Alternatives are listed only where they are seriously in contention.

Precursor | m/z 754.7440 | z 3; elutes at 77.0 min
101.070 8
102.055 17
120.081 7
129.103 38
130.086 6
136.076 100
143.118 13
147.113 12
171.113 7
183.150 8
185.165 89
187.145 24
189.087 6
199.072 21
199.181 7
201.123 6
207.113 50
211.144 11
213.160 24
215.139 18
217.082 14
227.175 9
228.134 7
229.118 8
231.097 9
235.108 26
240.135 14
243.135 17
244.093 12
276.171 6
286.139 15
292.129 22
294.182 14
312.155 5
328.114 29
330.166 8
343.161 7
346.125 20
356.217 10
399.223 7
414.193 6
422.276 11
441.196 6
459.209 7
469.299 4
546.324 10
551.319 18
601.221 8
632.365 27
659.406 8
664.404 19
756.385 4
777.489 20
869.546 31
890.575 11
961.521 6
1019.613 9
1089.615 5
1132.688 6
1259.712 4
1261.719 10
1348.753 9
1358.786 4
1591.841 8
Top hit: VLDTEINESELEIIIEKFK
Estimated probability: 0.99
Modified residues: none
Molecular formula: C102H168N22O35
Mass error: +2.6 ppm
Cleavages seen: 10 of 18
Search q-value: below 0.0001
Precursor neutral mass: 2261.210 Da
Residues the ladder does not order: V1-L2, D3-E10
Explained peaks:
101.070 8 unassigned
102.055 17 E immonium
120.081 7 F immonium
129.103 38 y1-18
130.086 6 y1-17
136.076 100 unassigned
143.118 13 unassigned
147.113 12 y1
171.113 7 unassigned
183.150 8 unassigned
185.165 89 a2
187.145 24 unassigned
189.087 6 unassigned
199.072 21 unassigned
199.181 7 unassigned
201.123 6 unassigned
207.113 50 unassigned
211.144 11 unassigned
213.160 24 b2
215.139 18 unassigned
217.082 14 unassigned
227.175 9 unassigned
228.134 7 unassigned
229.118 8 unassigned
231.097 9 unassigned
235.108 26 unassigned
240.135 14 unassigned
243.135 17 unassigned
244.093 12 unassigned
276.171 6 y2-18
286.139 15 unassigned
292.129 22 unassigned
294.182 14 y2
312.155 5 internal-LDT-18
328.114 29 internal-DTE-18
330.166 8 internal-LDT
343.161 7 unassigned
346.125 20 internal-DTE
356.217 10 internal-LEI
399.223 7 unassigned
414.193 6 unassigned
422.276 11 y3
441.196 6 unassigned
459.209 7 internal-LDTE
469.299 4 internal-LEII
546.324 10 unassigned
551.319 18 y4
601.221 8 unassigned
632.365 27 unassigned
659.406 8 unassigned
664.404 19 y5
756.385 4 unassigned
777.489 20 y6
869.546 31 unassigned
890.575 11 y7
961.521 6 unassigned
1019.613 9 y8
1089.615 5 unassigned
1132.688 6 y9
1259.712 4 unassigned
1261.719 10 unassigned
1348.753 9 unassigned
1358.786 4 unassigned
1591.841 8 unassigned
Apparently also in the isolation window: YAGIGDIIVVAVKDTLPTSTVK [z=3] - b2 235.11, b3 292.13, y6 632.37, y9 961.52, y10 1089.62, y13 1358.79

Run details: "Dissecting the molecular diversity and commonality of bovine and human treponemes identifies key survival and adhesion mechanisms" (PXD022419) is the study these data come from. Recorded for this sample: material: cell pellet. Protease: trypsin. The data come from Q Exactive.